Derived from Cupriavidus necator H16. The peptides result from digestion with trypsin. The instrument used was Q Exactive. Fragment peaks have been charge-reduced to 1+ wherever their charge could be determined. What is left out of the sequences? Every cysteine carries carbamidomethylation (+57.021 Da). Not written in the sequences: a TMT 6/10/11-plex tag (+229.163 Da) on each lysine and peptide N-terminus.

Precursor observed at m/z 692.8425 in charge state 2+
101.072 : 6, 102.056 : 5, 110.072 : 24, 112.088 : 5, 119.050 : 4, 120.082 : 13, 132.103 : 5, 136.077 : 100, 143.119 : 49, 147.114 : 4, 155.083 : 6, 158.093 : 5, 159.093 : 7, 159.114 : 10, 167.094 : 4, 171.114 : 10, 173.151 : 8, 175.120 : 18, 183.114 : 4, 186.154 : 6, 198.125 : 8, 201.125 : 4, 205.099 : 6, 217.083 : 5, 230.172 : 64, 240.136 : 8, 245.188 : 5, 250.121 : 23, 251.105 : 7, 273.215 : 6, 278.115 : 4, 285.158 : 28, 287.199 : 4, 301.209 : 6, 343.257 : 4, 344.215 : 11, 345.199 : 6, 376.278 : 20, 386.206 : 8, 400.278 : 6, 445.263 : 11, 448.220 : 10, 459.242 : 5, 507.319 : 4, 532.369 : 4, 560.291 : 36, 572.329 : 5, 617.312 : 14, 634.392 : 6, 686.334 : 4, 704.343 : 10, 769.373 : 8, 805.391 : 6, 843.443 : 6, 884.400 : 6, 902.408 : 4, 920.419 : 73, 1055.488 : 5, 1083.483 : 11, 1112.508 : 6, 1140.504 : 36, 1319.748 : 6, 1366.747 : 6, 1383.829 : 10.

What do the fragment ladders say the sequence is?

Since the precursor at m/z 692.8425 has charge 2+, its neutral mass is 1383.670 Da.

From the N-terminus, the b series, with one proton (1.007) as its origin:
b1 344.215: +343.208 = N with the terminal +229.16
b2 445.263: +101.048 = T
b3 560.291: +115.028 = D
b4 617.312: +57.021 = G
b5 704.343: +87.031 = S
b6 805.391: +101.048 = T
b7 920.419: +115.028 = D
b8 1083.483: +163.064 = Y
b9 1140.504: +57.021 = G
From the final b ion to the full peptide (MH+, water subtracted): 226.16 = perhaps L/I + L/I

Putting the steps together: NTDGSTDYG<gap 226.16>. This is not a full sequence.

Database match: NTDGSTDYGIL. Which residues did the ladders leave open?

226.16 = IL (calculated 226.168)
Calculated mass 1383.672 Da; observed 1383.670 Da.

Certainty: confident
Annotated peaks:
m/z 136.077: imm(Y)
m/z 920.419: b7+
m/z 230.172: cleaved tag
m/z 143.119: int GI-CO
m/z 560.291: b3+
m/z 1140.504: b9+
m/z 617.312: b4+
m/z 344.215: b1+
m/z 1083.483: b8+
m/z 445.263: b2+
m/z 704.343: b5+
m/z 171.114: int GI
m/z 1112.508: a9+
m/z 805.391: b6+
m/z 132.103: y1+
m/z 245.188: y2+
m/z 217.083: int TD
m/z 1055.488: a8+
m/z 902.408: b7-H2O+
m/z 686.334: b5-H2O+